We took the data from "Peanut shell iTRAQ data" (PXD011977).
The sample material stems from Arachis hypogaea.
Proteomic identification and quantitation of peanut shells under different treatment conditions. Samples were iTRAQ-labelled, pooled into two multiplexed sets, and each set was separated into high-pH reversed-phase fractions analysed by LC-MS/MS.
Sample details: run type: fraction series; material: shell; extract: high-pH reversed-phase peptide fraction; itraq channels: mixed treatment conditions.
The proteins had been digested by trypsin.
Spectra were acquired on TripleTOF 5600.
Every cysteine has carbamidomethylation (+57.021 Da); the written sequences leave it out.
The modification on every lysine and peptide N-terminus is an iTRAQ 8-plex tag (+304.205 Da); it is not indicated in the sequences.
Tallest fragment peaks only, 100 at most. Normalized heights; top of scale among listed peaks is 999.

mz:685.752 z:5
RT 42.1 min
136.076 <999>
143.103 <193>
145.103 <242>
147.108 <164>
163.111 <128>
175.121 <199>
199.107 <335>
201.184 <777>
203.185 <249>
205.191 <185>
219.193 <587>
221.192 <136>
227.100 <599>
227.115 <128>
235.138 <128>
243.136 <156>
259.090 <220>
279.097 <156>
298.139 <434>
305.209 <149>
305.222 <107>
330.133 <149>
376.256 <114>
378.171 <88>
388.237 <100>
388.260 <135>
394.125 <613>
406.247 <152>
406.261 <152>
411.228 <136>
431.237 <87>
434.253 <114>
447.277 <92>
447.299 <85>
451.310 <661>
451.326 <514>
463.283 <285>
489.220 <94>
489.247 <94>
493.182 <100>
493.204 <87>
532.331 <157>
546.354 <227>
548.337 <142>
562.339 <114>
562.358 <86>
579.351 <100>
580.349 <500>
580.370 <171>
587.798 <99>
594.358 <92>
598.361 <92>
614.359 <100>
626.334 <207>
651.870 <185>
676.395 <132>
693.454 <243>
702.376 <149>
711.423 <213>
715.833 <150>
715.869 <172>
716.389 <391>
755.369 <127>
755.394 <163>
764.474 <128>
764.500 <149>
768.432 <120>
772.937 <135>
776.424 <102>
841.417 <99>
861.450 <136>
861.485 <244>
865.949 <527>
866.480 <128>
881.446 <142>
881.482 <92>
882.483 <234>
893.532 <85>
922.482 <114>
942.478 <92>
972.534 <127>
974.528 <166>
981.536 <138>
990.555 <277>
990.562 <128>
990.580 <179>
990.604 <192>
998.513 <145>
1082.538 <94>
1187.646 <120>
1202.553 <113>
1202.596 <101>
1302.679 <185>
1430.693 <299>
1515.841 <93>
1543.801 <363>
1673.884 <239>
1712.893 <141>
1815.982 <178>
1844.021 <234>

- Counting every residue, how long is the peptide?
  The peptide is 22 residues long.

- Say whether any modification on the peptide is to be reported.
  No reportable modification.

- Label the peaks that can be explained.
  136.076 (immonium Y), 330.133 (DDV internal), 378.171 (VYD internal), 394.125 (YDD internal), 406.261 (b1), 411.228 (PEAL internal), 447.277 (y5++), 451.326 (y1), 463.283 (b2), 562.358 (y2-H2O), 580.370 (y2), 594.358 (b5++), 598.361 (a3), 626.334 (b3), 651.870 (b6++), 693.454 (y3), 716.389 (b7++), 755.394 (b4), 764.474 (y4), 772.937 (b8++), 865.949 (b10++), 893.532 (y5), 922.482 (b11++), 990.580 (y6), 1187.646 (y8-NH3), 1302.679 (y9-NH3), 1673.884 (b9), 1712.893 (b10-H2O), 1844.021 (b11)

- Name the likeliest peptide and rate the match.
  TGYEKDELEGIVYDDVPEALEK (99%)